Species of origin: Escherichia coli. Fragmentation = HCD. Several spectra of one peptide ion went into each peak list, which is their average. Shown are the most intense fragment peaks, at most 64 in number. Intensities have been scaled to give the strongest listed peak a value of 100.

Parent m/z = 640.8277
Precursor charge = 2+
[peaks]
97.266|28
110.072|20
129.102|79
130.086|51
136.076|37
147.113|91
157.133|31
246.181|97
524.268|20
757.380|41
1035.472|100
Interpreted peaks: [(147.113, "y1"), (246.181, "y2"), (524.268, "y4"), (757.380, "b7"), (1035.472, "b9"), (129.102, "y1-H2O"), (130.086, "y1-NH3"), (136.076, "imm Y")]
Peptide call: IVRADSDYDVK
Confidence: fairly high, 90%
Chemical formula: C55H89N15O20 | Calculated mass: 1279.6408 Da | Intensity explained: 87% | Cleavages seen: 3 of 10 | Taxon: Escherichia coli | Residues whose order the peaks leave open: I1-D7, Y8-D9